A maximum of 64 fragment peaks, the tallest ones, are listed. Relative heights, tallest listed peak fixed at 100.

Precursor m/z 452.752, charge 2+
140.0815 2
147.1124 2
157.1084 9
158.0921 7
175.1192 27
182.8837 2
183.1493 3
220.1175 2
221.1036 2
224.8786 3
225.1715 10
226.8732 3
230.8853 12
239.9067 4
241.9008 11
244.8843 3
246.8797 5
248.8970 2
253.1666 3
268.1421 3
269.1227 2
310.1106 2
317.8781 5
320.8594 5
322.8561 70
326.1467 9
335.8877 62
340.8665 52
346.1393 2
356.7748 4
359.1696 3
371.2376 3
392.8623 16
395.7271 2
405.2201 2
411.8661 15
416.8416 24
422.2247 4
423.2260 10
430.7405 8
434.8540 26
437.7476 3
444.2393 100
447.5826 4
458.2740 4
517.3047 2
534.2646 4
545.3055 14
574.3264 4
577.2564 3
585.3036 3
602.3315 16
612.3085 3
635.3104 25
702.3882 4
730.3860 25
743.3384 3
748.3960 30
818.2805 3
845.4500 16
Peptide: RITSSGQR, 0.99
Calculated mass: 903.4886 Da | Explained intensity: 39% | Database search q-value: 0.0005 | Order taken from the database: none
Identified fragments:
140.0815 2 ?
147.1124 2 ?
157.1084 9 y_1-H2O
158.0921 7 y_1-NH3
175.1192 27 y_1
182.8837 2 ?
183.1493 3 ?
220.1175 2 ?
221.1036 2 ?
224.8786 3 ?
225.1715 10 ?
226.8732 3 ?
230.8853 12 ?
239.9067 4 ?
241.9008 11 ?
244.8843 3 ?
246.8797 5 ?
248.8970 2 ?
253.1666 3 b_2-NH3
268.1421 3 ?
269.1227 2 ?
310.1106 2 ?
317.8781 5 ?
320.8594 5 ?
322.8561 70 ?
326.1467 9 ?
335.8877 62 ?
340.8665 52 ?
346.1393 2 ?
356.7748 4 ?
359.1696 3 ?
371.2376 3 b_3
392.8623 16 ?
395.7271 2 ?
405.2201 2 ?
411.8661 15 ?
416.8416 24 ?
422.2247 4 ?
423.2260 10 ?
430.7405 8 ?
434.8540 26 ?
437.7476 3 ?
444.2393 100 precursor-NH3^2
447.5826 4 ?
458.2740 4 b_4
517.3047 2 ?
534.2646 4 y_5
545.3055 14 b_5
574.3264 4 ?
577.2564 3 ?
585.3036 3 b_6-NH3
602.3315 16 b_6
612.3085 3 ?
635.3104 25 y_6
702.3882 4 a_7
730.3860 25 b_7
743.3384 3 ?
748.3960 30 y_7
818.2805 3 ?
845.4500 16 ?

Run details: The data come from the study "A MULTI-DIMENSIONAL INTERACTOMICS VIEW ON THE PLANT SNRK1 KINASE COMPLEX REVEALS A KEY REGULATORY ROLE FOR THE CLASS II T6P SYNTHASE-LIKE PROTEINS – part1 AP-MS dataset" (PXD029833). Sample species: Arabidopsis thaliana. Proteins were digested with trypsin.